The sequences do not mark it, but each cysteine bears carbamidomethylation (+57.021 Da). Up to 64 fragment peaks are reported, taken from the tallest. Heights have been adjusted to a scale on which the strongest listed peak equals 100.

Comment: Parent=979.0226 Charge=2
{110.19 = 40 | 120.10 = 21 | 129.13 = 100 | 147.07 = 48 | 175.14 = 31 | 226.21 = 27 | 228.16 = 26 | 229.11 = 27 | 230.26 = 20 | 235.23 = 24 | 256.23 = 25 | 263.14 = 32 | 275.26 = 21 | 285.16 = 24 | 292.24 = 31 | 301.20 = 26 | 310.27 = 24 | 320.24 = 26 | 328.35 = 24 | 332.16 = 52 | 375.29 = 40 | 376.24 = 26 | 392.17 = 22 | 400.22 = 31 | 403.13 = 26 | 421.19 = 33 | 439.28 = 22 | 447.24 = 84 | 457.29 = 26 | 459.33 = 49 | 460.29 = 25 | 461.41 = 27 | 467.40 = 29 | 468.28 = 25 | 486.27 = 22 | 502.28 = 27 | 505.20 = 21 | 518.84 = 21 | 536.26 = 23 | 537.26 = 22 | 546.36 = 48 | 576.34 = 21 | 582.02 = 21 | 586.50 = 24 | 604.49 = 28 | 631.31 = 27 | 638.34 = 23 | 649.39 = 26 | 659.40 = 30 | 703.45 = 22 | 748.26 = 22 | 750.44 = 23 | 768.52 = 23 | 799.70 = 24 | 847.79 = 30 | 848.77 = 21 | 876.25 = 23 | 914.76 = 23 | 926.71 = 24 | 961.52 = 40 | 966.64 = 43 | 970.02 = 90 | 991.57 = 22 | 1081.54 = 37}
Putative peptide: FDGTVEVKDGHLIVN(+0.98)GKK
ID confidence: 99%
Elemental formula: C87H141N23O28; Precursor mass error: -0.5 ppm; Bond coverage: 13 of 17; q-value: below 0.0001; Neutral mass: 1956.031 Da; Residues whose order the peaks leave open: F1-D2, V5-E6, G10-L12
Assigned peaks:
129.13 → y1-H2O
970.02 → prec-H2O 2+
447.24 → y4
332.16 → y3
546.36 → y5
147.07 → y1
966.64 → y9
110.19 → H immonium
1081.54 → y10
421.19 → b4
263.14 → b2
292.24 → a3
659.40 → y6
631.31 → b6-H2O
502.28 → b5-H2O
649.39 → b6
403.13 → b4-H2O
320.24 → b3
235.23 → a2
748.26 → b7
991.57 → b9
275.26 → y2

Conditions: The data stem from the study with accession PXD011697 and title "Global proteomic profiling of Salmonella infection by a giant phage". The sample analysed here came from Salmonella phage SPN3US. Experimental condition: material: cells; medium: M9CA medium with glucose. The peptides result from digestion with trypsin. Instrument = Orbitrap Fusion Lumos. MS2 resolution: low (0.5 m/z tolerance).